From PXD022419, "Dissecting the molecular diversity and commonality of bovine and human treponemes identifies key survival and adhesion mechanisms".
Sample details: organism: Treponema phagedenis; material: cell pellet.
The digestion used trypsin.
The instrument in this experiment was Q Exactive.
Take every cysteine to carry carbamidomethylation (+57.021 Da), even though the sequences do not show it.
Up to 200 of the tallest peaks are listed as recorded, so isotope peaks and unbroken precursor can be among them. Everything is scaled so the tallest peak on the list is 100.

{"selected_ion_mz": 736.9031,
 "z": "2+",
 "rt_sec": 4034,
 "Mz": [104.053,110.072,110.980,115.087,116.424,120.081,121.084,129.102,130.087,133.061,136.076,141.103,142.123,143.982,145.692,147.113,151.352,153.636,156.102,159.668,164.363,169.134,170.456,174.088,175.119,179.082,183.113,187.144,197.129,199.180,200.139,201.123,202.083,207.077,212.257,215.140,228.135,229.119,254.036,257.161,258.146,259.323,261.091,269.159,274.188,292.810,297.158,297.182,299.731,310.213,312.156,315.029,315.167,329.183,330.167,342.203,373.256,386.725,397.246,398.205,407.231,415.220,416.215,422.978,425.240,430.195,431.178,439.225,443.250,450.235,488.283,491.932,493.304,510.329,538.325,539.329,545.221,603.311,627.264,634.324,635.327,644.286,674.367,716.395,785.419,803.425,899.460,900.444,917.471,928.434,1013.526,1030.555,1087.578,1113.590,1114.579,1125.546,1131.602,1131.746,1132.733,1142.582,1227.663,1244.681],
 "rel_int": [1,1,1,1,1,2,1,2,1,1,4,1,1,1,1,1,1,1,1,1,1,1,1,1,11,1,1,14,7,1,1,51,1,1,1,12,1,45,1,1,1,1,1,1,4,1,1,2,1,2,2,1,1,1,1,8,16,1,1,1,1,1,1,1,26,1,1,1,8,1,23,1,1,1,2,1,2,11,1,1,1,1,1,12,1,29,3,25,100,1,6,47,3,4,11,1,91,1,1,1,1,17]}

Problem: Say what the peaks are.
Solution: 175.119: y1 | 274.188: y2 | 373.256: y3 | 488.283: y4 | 603.311: y5 | 716.395: y6 | 803.425: y7 | 917.471: y8 | 1030.555: y9 | 1131.602: y10 | 1244.681: y11 | 229.119: b2 | 342.203: b3 | 443.250: b4 | 257.161: y2-NH3 | 785.419: y7-H2O | 899.460: y8-H2O | 900.444: y8-NH3 | 450.235: y8-H2O^2+ | 1013.526: y9-NH3 | 1113.590: y10-H2O | 1114.579: y10-NH3 | 1227.663: y11-NH3 | 425.240: b4-H2O | 538.325: b5-H2O | 201.123: a2 | 174.088: int(NS-CO) | 187.144: int(IT-CO) | 197.129: int(IT-H2O) | 200.139: int(IN-CO) | 202.083: int(NS) | 215.140: int(IT) | 228.135: int(IN) | 297.158: int(INS-H2O) | 315.167: int(INS) | 329.183: int(TIN) | 416.215: int(TINS) | 430.195: int(NSLD) | 431.178: int(SLDD) | 539.329: b5-H2O 13C

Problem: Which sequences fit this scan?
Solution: DIITINSLDDVVR 99%